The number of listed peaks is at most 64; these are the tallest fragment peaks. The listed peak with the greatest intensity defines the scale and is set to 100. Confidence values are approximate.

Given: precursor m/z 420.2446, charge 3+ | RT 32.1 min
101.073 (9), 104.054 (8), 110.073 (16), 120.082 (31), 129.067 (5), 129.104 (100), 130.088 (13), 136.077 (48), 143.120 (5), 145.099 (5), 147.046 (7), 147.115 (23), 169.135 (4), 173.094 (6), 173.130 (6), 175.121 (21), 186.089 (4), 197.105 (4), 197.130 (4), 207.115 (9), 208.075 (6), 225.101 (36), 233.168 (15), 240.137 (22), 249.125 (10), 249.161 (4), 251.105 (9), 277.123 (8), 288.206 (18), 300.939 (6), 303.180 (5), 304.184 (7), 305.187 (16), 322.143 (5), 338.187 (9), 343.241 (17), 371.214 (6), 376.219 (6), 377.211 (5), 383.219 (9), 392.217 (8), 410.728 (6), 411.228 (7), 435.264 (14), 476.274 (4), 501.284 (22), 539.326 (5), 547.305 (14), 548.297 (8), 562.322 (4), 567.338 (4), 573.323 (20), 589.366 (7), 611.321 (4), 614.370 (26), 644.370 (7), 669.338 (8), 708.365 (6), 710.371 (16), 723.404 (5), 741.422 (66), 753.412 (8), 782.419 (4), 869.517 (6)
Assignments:
- y1 +K, 147.115
- y3 +PV, 343.241
- y5 +TE, 573.323
- y6 +A, 644.370
- y7 +P, 741.422
- y7^2+, 371.214
- y8 +K, 869.517
- y8^2+, 435.264
- y1-H2O, 129.104
- y1-NH3, 130.088
- y7-H2O, 723.404
- b4-NH3, 501.284
- b10-NH3^2+, 548.297
- a2, 233.168
- immonium F, 120.082
Interpretation: IFEKPATEPVK - 99%
Modifications: none
Formula: C59H95N13O17
Theoretical neutral mass: 1257.6969 Da
Bond coverage: 6 of 10
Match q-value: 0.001
Precursor neutral mass: 1257.712 Da
Stretches of unproven order: I1-E3, T7-E8, P9-V10

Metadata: Experimental condition: material: bacterial cells; medium: meat simulation medium; time: exponential growth phase. Digestion of the proteins employed trypsin. MS instrument: Q Exactive HF-X | fragmentation: HCD.